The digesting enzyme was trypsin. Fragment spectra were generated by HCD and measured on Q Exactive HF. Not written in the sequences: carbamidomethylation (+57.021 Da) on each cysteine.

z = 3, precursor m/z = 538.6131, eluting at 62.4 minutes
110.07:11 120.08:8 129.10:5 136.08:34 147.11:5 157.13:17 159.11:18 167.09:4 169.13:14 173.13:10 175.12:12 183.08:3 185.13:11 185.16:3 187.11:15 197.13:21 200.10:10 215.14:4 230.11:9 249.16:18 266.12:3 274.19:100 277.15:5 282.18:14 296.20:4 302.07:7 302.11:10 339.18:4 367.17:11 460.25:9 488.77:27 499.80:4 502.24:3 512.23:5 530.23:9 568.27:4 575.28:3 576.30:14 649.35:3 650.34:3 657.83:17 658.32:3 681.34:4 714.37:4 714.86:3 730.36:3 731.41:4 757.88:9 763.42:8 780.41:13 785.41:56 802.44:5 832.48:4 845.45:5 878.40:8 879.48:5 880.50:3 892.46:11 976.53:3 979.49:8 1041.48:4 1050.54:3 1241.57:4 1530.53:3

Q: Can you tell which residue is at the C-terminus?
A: Residue: arginine (R).

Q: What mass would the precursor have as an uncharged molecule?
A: The m/z less the proton mass (1.00728), all multiplied by 3, is 1612.817 Da.

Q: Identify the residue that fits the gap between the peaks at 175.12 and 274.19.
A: The separation is 99.07, consistent with valine (V) at residue mass 99.07.

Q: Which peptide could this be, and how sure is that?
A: VSLYTAGHPIDADVR (confidence 99%)

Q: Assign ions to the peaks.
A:
274.19  y2
785.41  y7
136.08  immonium Y
249.16  int LY-28
159.11  a2
657.83  y12^2
187.11  b2
282.18  b3-18
576.30  y11^2
175.12  y1
367.17  int TAGH
110.07  immonium H
757.88  y14^2
230.11  int TAG
460.25  y4
979.49  y9
277.15  int LY
714.37  y13^2
1050.54  y10
266.12  int AGH
575.28  y5

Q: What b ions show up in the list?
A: b2.

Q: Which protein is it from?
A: Acetyltransferase (BSQ49_05850, A0A3Q8CEU2, Liquorilactobacillus hordei), residues 101 to 115.

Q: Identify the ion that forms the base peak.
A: Ion y2 is the peak at m/z 274.19: the last 2 residues (VR), charge 1+.

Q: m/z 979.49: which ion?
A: m/z 979.49: y9, the last 9 residues (GHPIDADVR), charge 1+.